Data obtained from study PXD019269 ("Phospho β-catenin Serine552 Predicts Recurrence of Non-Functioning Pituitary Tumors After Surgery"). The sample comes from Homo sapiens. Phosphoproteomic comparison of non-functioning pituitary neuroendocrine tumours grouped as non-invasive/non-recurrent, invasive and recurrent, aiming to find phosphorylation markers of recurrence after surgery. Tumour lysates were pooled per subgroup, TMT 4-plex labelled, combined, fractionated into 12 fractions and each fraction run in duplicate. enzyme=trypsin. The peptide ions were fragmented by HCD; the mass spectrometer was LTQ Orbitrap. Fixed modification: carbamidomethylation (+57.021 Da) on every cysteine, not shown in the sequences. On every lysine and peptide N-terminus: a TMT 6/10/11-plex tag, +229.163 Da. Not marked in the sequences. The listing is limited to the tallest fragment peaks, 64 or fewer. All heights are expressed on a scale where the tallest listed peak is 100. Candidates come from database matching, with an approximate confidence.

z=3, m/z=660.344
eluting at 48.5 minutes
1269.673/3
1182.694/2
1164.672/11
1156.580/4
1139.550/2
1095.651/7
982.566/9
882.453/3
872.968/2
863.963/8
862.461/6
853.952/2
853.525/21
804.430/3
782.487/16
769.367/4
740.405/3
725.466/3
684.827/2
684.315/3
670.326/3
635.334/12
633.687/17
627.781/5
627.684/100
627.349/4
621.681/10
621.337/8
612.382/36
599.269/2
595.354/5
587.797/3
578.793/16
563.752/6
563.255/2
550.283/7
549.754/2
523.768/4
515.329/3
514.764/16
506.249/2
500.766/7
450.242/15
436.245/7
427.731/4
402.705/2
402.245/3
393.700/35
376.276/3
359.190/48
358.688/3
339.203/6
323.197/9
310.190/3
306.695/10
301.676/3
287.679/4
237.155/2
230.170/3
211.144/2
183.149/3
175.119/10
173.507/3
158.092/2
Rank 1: SREDS(+79.97)LEAGLPLQVR
Conf.: 99%
PTMs: phosphorylation on S5
Elemental formula: C78[13C]4H141N23[15N]O30P
Backbone bonds with an ion: 12 of 14
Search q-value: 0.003
Protein match: Chromogranin-A (CHGA, P10645)
Residues: 398-412
Species: Homo sapiens
Measured neutral mass: 1978.010 Da
Residues whose order the peaks leave open: S1-R2, Q13-V14
Peak identities: y1 (175.119) | y3 (402.245) | y4 (515.329) | y5 (612.382) | y5(2+) (306.695) | y6 (725.466) | y7 (782.487) | y8 (853.525) | y9 (982.566) | y10 (1095.651) | b2(2+) (237.155) | b3(2+) (301.676) | b4(2+) (359.190) | b7(2+) (563.752) | b8(2+) (599.269) | b9(2+) (627.781) | y1-17 (158.092) | y5-17 (595.354) | y11-98 (1164.672) | b5-98(2+) (393.700) | b6-98(2+) (450.242) | b7-98(2+) (514.764) | b8-98(2+) (550.283) | b9-98 (1156.580) | b9-98(2+) (578.793) | b10-98 (1269.673) | b10-98(2+) (635.334) | b12-98(2+) (740.405) | b13-98(2+) (804.430) | precursor-98(3+) (627.684) | LP-28 internal (183.149) | LP internal (211.144) | PLQ internal (339.203) | tag ion (230.170)